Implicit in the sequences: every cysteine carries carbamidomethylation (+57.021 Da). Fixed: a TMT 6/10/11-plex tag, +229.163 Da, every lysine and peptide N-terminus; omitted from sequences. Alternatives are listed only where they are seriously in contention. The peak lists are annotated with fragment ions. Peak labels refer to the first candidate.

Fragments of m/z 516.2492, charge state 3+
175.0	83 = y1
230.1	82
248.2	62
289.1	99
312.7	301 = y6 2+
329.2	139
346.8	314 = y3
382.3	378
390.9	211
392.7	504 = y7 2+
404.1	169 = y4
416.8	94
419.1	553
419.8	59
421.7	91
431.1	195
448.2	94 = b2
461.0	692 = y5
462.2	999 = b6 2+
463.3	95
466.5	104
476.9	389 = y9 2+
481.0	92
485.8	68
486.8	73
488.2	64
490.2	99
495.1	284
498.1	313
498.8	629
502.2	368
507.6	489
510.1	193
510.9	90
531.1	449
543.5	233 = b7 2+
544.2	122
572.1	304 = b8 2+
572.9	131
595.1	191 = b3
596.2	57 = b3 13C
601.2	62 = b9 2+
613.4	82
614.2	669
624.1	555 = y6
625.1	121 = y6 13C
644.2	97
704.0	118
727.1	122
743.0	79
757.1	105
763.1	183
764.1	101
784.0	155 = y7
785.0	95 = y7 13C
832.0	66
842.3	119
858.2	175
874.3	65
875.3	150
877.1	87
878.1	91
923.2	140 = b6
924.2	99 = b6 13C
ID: AFFPACYGGDGR
Chance of being right: 99%
Monoisotopic mass: 1545.7237 Da; Precursor error: +1.3 ppm; Share of listed intensity explained: 41%; Bond coverage: 8 of 11; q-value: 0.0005; Protein match: Vesicular inhibitory amino acid transporter (Slc32a1, O35633); Position in protein: 416-427; Neutral mass: 1545.726 Da; Residues whose order the peaks leave open: A1-F2, P4-A5, D10-G11

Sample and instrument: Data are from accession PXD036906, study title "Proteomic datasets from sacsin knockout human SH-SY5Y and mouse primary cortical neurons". Sample species: Mus musculus. Proteolysis was carried out with trypsin. Peptide fragmentation: CID. Expect fragment mass errors of up to 0.5 m/z.